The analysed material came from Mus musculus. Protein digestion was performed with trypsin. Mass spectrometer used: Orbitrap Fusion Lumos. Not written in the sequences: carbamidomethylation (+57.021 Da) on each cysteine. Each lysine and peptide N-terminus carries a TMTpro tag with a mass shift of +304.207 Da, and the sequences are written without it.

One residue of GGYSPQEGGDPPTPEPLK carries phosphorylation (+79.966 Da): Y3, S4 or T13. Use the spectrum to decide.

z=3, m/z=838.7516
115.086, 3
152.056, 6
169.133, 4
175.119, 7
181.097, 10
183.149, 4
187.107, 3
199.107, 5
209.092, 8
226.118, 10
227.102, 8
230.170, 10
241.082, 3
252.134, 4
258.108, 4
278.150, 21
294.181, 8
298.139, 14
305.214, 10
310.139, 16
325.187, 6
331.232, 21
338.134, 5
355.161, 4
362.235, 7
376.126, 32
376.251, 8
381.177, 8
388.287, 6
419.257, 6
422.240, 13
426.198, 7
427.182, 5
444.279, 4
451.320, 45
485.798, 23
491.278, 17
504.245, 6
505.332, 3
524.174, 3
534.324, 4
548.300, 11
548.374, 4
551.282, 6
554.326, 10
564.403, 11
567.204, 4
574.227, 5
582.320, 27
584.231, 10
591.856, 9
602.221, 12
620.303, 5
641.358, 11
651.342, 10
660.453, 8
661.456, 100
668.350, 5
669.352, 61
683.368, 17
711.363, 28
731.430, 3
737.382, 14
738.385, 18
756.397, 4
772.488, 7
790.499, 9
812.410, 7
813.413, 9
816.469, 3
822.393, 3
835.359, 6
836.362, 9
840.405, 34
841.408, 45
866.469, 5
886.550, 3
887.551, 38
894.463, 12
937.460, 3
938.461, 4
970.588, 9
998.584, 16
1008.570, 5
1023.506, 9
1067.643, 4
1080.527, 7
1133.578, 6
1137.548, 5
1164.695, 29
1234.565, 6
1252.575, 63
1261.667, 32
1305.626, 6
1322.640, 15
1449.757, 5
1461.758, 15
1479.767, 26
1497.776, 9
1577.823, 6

So it is T13: GGYSPQEGGDPPT(+79.97)PEPLK. Checked against b4+ at 669.352, b6+ at 894.463 and b10+ at 1252.575: T13 fits, no fit for S4. The ion evidence from b3+ at 582.320, b4+ at 669.352 and b10+ at 1252.575 matches a modified T13 and not a modification on Y3.

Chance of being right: 0.99
Identified fragments:
661.456: y3+
1252.575: b10+
669.352: b4+
451.320: y1+
887.551: y5+
376.126: internal PPT(+79.97)
1164.695: y8-H3PO4+
582.320: b3+
485.798: y6-H3PO4++
331.232: y3++
310.139: internal DPP
894.463: b6+
602.221: internal PPT(+79.97)PE
564.403: y2+
641.358: a4+
584.231: internal PQEGGD
554.326: a3+
226.118: internal PQ
305.214: cleaved tag
651.342: b4-H2O+
1023.506: b7+
790.499: y4+
970.588: y6-H3PO4+
209.092: internal PE-H2O
227.102: internal PE
772.488: y4-H2O+
1080.527: b8+
362.235: b1+
419.257: b2+
1234.565: b10-H2O+
1137.548: b9+
866.469: a6+
199.107: internal PE-CO
1067.643: y7-H3PO4+
258.108: internal QE
444.279: y5++
534.324: y7-H3PO4++
355.161: internal PQE